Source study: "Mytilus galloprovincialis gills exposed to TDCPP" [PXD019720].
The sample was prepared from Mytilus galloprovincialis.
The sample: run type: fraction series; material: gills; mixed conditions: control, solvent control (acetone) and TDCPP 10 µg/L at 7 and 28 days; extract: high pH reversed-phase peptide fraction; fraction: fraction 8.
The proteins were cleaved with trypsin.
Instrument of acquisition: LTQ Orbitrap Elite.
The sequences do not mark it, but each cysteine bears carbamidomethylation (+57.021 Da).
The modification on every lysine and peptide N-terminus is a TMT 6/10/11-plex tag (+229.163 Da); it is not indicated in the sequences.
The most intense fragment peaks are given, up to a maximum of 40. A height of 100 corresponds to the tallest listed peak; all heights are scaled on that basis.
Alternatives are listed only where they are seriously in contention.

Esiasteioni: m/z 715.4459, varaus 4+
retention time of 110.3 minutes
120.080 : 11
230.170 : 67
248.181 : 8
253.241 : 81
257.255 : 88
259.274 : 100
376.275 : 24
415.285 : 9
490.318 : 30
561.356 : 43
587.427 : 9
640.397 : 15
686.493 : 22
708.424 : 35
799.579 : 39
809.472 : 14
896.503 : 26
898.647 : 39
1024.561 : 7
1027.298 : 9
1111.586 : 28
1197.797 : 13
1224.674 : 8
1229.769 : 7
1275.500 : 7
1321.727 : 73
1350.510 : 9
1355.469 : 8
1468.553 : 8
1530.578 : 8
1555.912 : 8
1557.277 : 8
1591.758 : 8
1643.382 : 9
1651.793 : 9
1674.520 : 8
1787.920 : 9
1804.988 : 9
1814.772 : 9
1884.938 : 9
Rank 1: KVIVPQGKPISQSTFANK (confident, 99%)
Mods: only the fixed ones
Formula: C120[13C]16H228N28[15N]4O33
Calculated monoisotopic mass: 2857.7565 Da
Explained intensity: 54%
Cleavages seen: 14 of 17
Observed mass: 2857.754 Da
Order taken from the database: P5-K8
Peaks accounted for: 120.080 (F immonium), 230.170 (whole tag), 376.275 (y1), 415.285 (GK internal), 490.318 (y2), 561.356 (y3), 587.427 (b1), 640.397 (PQGK internal), 686.493 (b2), 708.424 (y4), 799.579 (b3), 809.472 (y5), 896.503 (y6), 898.647 (b4), 1024.561 (y7), 1111.586 (y8), 1224.674 (y9), 1321.727 (y10)